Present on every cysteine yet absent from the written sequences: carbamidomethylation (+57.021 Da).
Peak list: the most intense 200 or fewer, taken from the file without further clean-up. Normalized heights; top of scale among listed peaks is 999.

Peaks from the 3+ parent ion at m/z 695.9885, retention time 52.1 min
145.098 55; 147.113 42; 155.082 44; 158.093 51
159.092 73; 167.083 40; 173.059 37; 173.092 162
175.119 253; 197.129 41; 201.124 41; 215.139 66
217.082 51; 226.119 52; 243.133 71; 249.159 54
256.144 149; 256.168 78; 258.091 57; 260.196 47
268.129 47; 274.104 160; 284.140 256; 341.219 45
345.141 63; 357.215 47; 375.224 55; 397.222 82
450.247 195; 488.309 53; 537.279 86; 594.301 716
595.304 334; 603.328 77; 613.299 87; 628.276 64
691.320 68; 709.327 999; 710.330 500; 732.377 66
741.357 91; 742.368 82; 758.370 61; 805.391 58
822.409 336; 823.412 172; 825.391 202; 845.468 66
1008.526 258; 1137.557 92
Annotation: 145.098 = a2+, 155.082 = b2-H2O+, 158.093 = y1-NH3+, 159.092 = imm W, 173.092 = b2+, 175.119 = y1+, 197.129 = internal LT-H2O, 215.139 = internal LT, 217.082 = internal TD, 256.144 = internal PW-CO, 274.104 = internal TGD, 284.140 = internal PW, 345.141 = b4+, 397.222 = internal PWL, 450.247 = y4+, 537.279 = y5+, 594.301 = y6+, 595.304 = y6+ isotope, 613.299 = internal PWLTD, 628.276 = b6+, 691.320 = y7-H2O+, 709.327 = y7+, 710.330 = y7+ isotope, 741.357 = b7+, 805.391 = y8-NH3+, 822.409 = y8+, 823.412 = y8+ isotope
Possible identities:
  ATGDPWLTDGSYLDGSGFAR: very high, 99%
Modified residues: none
Chemical formula: C92H132N24O32
Monoisotopic mass: 2084.9439 Da
Precursor error: -0.1 ppm
Bond coverage: 10 of 19
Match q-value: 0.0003
Residues the ladder does not order: A1-T2, G3-D4, P5-W6, T8-Y12, G17-A19

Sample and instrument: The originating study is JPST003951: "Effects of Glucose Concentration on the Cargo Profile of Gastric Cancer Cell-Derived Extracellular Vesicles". The material is from Mus musculus. Recorded for this sample: strain: GAN-KP gastric cancer cells; material: extracellular vesicles from conditioned medium. Enzymatic digestion was performed using trypsin. Mass spectrometer: Q Exactive.